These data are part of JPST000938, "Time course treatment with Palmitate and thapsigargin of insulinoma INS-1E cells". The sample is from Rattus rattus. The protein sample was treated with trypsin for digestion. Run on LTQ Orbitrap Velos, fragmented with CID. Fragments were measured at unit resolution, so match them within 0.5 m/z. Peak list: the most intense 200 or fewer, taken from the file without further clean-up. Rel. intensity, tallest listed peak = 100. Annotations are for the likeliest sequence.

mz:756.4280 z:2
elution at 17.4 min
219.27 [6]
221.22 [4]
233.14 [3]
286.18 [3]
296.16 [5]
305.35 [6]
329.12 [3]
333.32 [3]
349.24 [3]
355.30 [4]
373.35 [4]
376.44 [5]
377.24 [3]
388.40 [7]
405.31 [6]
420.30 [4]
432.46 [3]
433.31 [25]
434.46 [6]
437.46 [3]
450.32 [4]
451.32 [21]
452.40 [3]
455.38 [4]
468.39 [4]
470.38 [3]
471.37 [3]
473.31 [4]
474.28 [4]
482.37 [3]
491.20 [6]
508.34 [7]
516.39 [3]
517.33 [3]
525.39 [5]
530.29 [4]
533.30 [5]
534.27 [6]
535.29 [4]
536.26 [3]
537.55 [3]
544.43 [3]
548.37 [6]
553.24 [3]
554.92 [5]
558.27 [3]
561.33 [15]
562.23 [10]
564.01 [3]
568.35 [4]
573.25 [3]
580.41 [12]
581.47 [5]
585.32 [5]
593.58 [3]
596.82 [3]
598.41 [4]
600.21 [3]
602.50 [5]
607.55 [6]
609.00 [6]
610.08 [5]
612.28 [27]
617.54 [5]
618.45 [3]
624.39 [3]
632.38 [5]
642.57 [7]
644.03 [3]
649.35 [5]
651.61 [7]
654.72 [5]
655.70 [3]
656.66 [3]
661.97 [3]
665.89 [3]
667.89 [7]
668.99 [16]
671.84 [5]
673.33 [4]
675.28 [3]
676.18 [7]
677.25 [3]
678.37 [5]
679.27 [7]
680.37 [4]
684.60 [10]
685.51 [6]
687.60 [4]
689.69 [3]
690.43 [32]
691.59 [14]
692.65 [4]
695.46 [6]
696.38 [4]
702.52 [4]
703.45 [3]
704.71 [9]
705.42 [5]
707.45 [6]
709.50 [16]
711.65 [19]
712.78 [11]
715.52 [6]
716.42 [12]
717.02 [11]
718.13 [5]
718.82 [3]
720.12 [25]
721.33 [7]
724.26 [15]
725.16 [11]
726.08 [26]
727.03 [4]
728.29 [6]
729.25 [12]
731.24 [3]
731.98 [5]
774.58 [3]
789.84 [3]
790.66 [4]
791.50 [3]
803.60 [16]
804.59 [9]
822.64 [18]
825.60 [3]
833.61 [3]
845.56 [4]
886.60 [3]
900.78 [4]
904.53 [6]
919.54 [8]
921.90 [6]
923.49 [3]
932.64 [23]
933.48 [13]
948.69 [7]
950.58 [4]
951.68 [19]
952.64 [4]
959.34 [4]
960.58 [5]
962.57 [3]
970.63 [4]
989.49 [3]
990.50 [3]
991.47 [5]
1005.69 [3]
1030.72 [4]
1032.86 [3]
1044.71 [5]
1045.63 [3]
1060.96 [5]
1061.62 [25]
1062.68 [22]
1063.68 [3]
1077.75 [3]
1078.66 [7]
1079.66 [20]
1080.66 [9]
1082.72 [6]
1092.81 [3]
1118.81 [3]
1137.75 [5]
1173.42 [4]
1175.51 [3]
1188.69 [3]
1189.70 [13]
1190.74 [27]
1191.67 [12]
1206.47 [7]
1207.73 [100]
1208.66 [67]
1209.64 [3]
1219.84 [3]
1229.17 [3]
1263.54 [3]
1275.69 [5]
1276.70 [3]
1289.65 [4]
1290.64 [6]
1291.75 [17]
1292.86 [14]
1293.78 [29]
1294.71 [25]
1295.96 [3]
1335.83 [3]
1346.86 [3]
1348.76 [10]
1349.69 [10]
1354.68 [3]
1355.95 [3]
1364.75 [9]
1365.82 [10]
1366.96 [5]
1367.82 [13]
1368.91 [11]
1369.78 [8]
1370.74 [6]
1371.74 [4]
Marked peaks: {"405.31": "a1", "433.31": "b1", "451.32": "y1", "452.40": "y1+i", "544.43": "b2-NH3", "561.33": "b2", "580.41": "y2", "581.47": "y2+i", "690.43": "b3", "691.59": "b3+i", "709.50": "y3", "803.60": "b4", "804.59": "b4+i", "822.64": "y4", "932.64": "b5", "933.48": "b5+i", "951.68": "y5", "952.64": "y5+i", "1061.62": "b6", "1079.66": "y6", "1080.66": "y6+i"}
Best candidate: (itraq8)-QQEIEEK(itraq8) (confidence 0.99)
Modified residues: an iTRAQ 8-plex tag on the N-terminus and an iTRAQ 8-plex tag on K7
Calculated monoisotopic mass: 1510.8452 Da
Share of listed intensity explained: 20%
Cleavages seen: 6 of 6
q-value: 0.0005
Order not fixed by the main ion series: none